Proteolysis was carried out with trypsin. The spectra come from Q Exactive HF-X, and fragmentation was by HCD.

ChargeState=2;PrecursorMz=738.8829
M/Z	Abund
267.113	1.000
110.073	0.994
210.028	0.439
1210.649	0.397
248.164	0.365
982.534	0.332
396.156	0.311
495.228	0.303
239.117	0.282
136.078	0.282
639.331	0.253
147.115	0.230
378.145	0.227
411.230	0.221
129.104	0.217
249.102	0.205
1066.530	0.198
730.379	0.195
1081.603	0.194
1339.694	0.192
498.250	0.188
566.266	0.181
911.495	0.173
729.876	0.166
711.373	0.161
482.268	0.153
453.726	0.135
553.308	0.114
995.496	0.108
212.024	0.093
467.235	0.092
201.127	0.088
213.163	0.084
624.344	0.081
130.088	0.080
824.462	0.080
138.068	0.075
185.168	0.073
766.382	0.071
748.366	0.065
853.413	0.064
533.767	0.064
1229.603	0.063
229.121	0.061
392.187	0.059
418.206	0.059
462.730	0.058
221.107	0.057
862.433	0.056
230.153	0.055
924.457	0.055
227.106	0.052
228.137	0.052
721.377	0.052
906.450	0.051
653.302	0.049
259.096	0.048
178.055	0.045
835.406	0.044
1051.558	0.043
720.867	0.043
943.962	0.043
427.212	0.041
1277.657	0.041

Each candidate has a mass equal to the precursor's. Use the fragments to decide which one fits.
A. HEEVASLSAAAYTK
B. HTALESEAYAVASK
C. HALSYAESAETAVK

A fits best. Tally of matched b and y ions: 27 for A, 3 for B and 2 for C.

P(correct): 99%
Peak labels:
110.073,H immonium
129.104,y1-18
130.088,y1-17
136.078,Y immonium
147.115,y1
201.127,SL internal
229.121,EV internal
230.153,y2-18
239.117,a2
248.164,y2
249.102,b2-18
259.096,EE internal
267.113,b2
378.145,b3-18
396.156,b3
411.230,y3
418.206,b8-18^2
427.212,b8^2
453.726,b9-18^2
462.730,b9^2
467.235,a4
482.268,y4
495.228,b4
498.250,b10^2
533.767,b11^2
553.308,y5
566.266,b5
624.344,y6
653.302,b6
711.373,y7
729.876,prec-18^2
730.379,prec-18^2+i
748.366,b7-18
766.382,b7
824.462,y8
835.406,b8-18
853.413,b8
906.450,b9-18
911.495,y9
924.457,b9
982.534,y10
995.496,b10
1066.530,b11
1081.603,y11
1210.649,y12
1229.603,b12
1339.694,y13